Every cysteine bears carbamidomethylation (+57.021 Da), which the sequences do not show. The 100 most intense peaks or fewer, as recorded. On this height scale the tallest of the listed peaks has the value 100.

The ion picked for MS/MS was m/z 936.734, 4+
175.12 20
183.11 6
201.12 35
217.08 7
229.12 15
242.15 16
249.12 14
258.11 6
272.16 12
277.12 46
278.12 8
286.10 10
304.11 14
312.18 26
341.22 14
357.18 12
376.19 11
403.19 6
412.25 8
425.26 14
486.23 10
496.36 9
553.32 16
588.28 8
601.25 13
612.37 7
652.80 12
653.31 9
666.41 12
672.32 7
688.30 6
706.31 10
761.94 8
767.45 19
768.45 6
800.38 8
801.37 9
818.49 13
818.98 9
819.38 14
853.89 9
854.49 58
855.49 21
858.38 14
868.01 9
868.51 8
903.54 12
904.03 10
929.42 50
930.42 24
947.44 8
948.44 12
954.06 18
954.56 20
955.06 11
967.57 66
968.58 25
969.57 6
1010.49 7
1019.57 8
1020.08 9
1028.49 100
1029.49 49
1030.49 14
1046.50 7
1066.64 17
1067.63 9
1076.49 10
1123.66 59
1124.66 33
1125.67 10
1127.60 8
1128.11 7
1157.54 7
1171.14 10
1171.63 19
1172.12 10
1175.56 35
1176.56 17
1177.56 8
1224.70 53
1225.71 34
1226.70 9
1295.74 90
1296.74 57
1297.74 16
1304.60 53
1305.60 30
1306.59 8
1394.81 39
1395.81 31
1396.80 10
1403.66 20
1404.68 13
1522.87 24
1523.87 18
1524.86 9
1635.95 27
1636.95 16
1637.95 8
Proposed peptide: DLQEDKEAVFEVSDTMTAVLQVATGVISTLQIHR
Match confidence: 99%
Lower-ranked matches: none found
Modifications: none | Calculated monoisotopic mass: 3742.9088 Da | Share of listed intensity explained: 89% | Bonds covered: 30 of 33 | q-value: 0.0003 | Species: Rattus norvegicus | Measured neutral mass: 3742.907 Da | Residues the ladder does not order: D1-L2, K6-E7, D14-T15
Identified fragments:
y1+: 175.12
a2+: 201.12
DT internal: 217.08
b2+: 229.12
LQ internal: 242.15
FE-CO internal: 249.12
QE internal: 258.11
TAV internal: 272.16
FE internal: 277.12
FE internal 13C: 278.12
SDT-H2O internal: 286.10
SDT internal: 304.11
y2+: 312.18
VLQ internal: 341.22
b3+: 357.18
VFE internal: 376.19
AVLQ internal: 412.25
y3+: 425.26
b4+: 486.23
y4+: 553.32
b10++: 588.28
b5+: 601.25
b11++: 652.80
b11++ 13C: 653.31
y5+: 666.41
y14++: 761.94
y6+: 767.45
y6+ 13C: 768.45
y15++: 818.49
y15++ 13C: 818.98
b15++: 853.89
y7+: 854.49
y7+ 13C: 855.49
b7+: 858.38
y16++: 868.01
y16++ 13C: 868.51
y17++: 903.54
b8+: 929.42
b8+ 13C: 930.42
y18++: 954.06
y18++ 13C: 954.56
y18++ 13C2: 955.06
y8+: 967.57
y8+ 13C: 968.58
b9-H2O+: 1010.49
y19++: 1019.57
y19++ 13C: 1020.08
b9+: 1028.49
b9+ 13C: 1029.49
b9+ 13C2: 1030.49
y9+: 1066.64
y10+: 1123.66
y10+ 13C: 1124.66
y10+ 13C2: 1125.67
y21++: 1127.60
y21++ 13C: 1128.11
b10-H2O+: 1157.54
y22++: 1171.14
b10+: 1175.56
b10+ 13C: 1176.56
b10+ 13C2: 1177.56
y11+: 1224.70
y11+ 13C: 1225.71
y12+: 1295.74
y12+ 13C: 1296.74
y12+ 13C2: 1297.74
b11+: 1304.60
b11+ 13C: 1305.60
y13+: 1394.81
y13+ 13C: 1395.81
b12+: 1403.66
y14+: 1522.87
y14+ 13C: 1523.87
y14+ 13C2: 1524.86
y15+: 1635.95
y15+ 13C: 1636.95
y15+ 13C2: 1637.95

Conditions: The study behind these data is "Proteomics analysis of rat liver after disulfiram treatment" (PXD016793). The biological material was derived from Rattus norvegicus. Sample conditions: strain: Sprague-Dawley; material: liver; treatment: none (standard diet alone); dose: 0 mg/kg body weight; medium: standard diet; time: 12 weeks. Protein digestion was performed with trypsin. Instrument: Q Exactive (fragmentation by HCD).